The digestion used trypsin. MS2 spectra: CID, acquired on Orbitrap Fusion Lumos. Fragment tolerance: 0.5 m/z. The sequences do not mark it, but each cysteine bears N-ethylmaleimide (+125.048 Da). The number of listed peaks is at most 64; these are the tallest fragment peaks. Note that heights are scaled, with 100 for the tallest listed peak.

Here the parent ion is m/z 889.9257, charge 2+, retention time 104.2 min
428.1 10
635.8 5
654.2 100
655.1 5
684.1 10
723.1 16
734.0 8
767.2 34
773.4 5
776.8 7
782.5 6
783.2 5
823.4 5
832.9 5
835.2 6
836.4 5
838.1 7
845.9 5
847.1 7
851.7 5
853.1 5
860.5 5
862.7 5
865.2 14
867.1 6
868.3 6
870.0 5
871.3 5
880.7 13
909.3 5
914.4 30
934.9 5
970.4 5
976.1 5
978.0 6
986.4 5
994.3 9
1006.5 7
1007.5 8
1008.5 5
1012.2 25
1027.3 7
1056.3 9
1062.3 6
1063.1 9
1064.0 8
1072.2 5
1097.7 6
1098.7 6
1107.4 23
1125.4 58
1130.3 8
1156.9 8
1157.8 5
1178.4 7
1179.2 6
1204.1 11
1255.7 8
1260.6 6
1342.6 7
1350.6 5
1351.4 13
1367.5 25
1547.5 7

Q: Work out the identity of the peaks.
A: 428.1 is y(4); 654.2 is y(6) +PE; 767.2 is y(7) +L; 914.4 is y(8) +F; 1255.7 is y(10) +CI; 1342.6 is y(11) +S; 865.2 is b(7); 1012.2 is b(8) +F; 1125.4 is b(9) +L; 1351.4 is b(11) +PE; 1547.5 is b(13) +PV; 734.0 is b(6)-H2O; 994.3 is b(8)-H2O; 1107.4 is b(9)-H2O; 880.7 is precursor-H2O 2+; 655.1 is y(6) iso1

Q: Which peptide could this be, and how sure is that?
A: SGEYSCIFLPEPVGR
Reliability: confident, 99%

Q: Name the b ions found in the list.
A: b7, b8, b9, b11 and b13.

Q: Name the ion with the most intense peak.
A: Peak m/z 654.2 -> y(6): the last 6 residues (PEPVGR), charge 1+.